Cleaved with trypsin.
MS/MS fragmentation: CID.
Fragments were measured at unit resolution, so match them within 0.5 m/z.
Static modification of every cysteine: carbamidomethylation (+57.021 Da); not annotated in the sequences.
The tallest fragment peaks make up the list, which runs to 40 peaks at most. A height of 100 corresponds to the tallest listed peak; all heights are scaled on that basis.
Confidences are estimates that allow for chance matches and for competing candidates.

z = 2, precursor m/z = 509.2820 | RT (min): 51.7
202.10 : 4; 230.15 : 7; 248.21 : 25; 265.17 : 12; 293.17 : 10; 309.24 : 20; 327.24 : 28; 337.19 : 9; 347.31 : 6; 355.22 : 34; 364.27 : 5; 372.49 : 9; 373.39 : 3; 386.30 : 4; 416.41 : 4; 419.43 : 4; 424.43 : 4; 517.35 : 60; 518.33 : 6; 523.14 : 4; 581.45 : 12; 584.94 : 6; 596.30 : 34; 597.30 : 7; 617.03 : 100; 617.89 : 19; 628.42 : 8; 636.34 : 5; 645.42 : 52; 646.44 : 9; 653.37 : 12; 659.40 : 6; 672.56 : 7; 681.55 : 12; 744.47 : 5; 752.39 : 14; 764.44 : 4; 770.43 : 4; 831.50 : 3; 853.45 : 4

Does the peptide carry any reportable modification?
None to report.

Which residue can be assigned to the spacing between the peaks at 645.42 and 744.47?
Gap 99.05: valine (V), residue mass 99.07.

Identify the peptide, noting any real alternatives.
EGSVQIGVTK
Reliability: 0.99

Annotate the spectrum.
230.15 [y2-H2O], 248.21 [y2], 347.31 [y3], 355.22 [b4-H2O], 386.30 [y4-H2O], 416.41 [y8^2], 517.35 [y5], 518.33 [y5 M+1], 596.30 [b6-H2O], 628.42 [y6-NH3], 645.42 [y6], 646.44 [y6 M+1], 653.37 [b7-H2O], 744.47 [y7], 752.39 [b8-H2O], 770.43 [b8], 831.50 [y8], 853.45 [b9-H2O]

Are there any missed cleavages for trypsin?
None present.

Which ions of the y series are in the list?
y2, y3, y5, y6, y7 and y8.